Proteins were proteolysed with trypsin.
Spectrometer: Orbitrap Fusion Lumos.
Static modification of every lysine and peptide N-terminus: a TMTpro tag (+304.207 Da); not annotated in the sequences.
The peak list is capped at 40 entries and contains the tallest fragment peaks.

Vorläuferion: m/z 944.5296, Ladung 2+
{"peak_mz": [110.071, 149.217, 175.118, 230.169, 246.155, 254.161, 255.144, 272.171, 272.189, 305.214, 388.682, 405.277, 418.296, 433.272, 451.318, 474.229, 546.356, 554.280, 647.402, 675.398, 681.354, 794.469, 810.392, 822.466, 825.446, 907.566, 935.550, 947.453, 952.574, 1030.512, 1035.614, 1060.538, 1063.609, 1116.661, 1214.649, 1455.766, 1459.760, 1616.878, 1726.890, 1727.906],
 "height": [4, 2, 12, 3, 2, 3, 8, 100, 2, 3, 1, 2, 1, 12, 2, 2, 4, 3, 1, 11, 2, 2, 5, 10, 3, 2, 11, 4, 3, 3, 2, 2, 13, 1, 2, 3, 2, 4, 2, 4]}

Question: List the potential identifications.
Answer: QLEFLQPLVEDPR (99%)

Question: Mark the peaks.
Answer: y1+ 175.118; y2-H2O+ 254.161; y2-NH3+ 255.144; y2+ 272.171; tag ion 305.214; a1+ 405.277; b1+ 433.272; b2+ 546.356; internal PLVED 554.280; a3+ 647.402; b3+ 675.398; a4+ 794.469; b4+ 822.466; y7+ 825.446; b5+ 935.550; a6+ 1035.614; b6+ 1063.609; b11+ 1616.878

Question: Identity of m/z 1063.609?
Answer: Identity of m/z 1063.609: b6+ - the first 6 residues (QLEFLQ), charge 1+.

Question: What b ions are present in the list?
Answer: b1, b2, b3, b4, b5, b6 and b11.